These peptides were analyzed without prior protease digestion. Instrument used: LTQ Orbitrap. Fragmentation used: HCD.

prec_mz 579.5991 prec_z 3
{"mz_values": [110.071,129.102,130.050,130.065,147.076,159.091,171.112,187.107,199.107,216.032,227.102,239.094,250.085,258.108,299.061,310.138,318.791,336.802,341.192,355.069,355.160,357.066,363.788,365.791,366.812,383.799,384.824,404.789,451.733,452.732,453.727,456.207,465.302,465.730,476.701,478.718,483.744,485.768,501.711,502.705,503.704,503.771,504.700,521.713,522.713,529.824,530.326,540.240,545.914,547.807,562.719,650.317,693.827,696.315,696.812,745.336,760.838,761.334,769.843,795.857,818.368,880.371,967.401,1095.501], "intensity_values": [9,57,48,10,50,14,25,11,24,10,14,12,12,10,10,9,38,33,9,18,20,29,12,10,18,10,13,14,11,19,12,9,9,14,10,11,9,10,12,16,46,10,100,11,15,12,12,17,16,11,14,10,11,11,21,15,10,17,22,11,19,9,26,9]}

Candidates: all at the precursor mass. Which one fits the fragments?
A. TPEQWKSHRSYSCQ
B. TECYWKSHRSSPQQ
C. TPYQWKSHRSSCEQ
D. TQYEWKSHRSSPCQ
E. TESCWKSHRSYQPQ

A fits best. The b and y ions that match come to 10 for A, 3 for B, 5 for C, 4 for D and 3 for E.

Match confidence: 0.99
Marked peaks: 147.076 y1 | 130.050 y1-NH3 | 967.401 y8 | 171.112 a2 | 199.107 b2 | 769.843 y12²⁺ | 696.812 y11-NH3²⁺ | 355.160 internal PEQ | 818.368 y13²⁺ | 761.334 y12-NH3²⁺ | 545.914 y13³⁺ | 159.091 imm. W | 250.085 y2 | 795.857 b13²⁺ | 696.315 y11-H2O²⁺ | 760.838 y12-H2O²⁺ | 310.138 b3-H2O | 456.207 b4 | 880.371 y7 | 110.071 imm. H | 1095.501 y9